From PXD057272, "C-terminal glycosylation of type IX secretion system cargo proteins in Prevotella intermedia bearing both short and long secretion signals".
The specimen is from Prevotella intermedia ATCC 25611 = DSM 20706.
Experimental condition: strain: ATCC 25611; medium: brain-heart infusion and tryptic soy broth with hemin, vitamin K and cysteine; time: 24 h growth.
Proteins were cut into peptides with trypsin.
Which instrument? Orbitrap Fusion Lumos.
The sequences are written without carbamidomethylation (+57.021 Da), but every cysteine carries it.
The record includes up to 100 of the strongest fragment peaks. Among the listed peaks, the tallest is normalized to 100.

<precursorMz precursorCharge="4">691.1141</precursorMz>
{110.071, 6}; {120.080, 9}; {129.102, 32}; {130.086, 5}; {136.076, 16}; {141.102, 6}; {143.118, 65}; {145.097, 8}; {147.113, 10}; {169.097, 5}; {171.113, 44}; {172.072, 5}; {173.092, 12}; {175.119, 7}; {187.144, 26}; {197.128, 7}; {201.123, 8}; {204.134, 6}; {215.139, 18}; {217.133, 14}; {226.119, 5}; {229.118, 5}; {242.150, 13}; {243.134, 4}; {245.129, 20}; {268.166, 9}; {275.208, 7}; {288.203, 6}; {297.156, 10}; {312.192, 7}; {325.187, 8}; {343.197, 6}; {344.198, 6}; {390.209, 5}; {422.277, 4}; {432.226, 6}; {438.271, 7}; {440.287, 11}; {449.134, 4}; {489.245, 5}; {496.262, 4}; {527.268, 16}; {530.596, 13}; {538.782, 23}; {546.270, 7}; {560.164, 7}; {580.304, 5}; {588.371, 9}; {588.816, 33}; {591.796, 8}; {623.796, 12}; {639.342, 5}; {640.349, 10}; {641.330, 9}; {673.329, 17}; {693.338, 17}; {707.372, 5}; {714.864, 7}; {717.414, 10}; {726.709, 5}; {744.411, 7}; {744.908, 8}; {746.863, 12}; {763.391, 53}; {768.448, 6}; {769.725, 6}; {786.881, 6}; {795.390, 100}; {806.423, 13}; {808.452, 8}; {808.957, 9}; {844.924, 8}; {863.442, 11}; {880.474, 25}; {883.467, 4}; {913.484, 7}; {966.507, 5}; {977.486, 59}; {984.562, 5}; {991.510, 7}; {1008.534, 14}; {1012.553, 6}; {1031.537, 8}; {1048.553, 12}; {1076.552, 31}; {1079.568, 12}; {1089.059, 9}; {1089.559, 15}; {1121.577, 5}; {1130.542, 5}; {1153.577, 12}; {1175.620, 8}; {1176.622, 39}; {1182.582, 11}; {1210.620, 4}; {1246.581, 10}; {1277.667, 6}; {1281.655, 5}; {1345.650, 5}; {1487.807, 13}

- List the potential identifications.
  GLATLEDGM[Oxidation]EIKPLTPAQYEEALKK (very high, 99%)

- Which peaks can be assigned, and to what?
  y1-H2O at 129.10, y1-NH3 at 130.09, Y immonium at 136.08, a2 at 143.12, y1 at 147.11, b2 at 171.11, b3 at 242.15, y2 at 275.21, internal PAQ at 297.16, internal PLT at 312.19, b4-H2O at 325.19, b4 at 343.20, y7-NH3 2+ at 432.23, b5-H2O at 438.27, internal KPLT at 440.29, internal EDGM[Oxidation] at 449.13, y8-NH3 2+ at 496.26, y10-NH3 2+ at 580.30, y5 at 588.37, y10 2+ at 588.82, y11 2+ at 639.34, y6 at 717.41, y13 2+ at 744.41, y13 2+ M+1 at 744.91, y14 2+ at 808.45, y14 2+ M+1 at 808.96, y7-NH3 at 863.44, y7 at 880.47, y8-NH3 at 991.51, y8 at 1008.53, y18 2+ at 1031.54, y9 at 1079.57, y19 2+ at 1089.06, y19 2+ M+1 at 1089.56, y20-CH4SO 2+ at 1121.58, y20 2+ at 1153.58, y10 at 1176.62, y11 at 1277.67, y13 at 1487.81
Probable co-eluting peptide: RLM[Oxidation]EFLGNVVPFVSEM[Oxidation]DKIHNTR (4+), giving y1 at 175.12, y3 at 390.21, y4 at 527.27, b4 at 546.27, y5 at 640.35, b5 at 693.34, y6 at 768.45, b6 at 806.42, y7 at 883.47, b8 at 977.49, b9 at 1076.55, b10 at 1175.62, y10 at 1246.58, y11 at 1345.65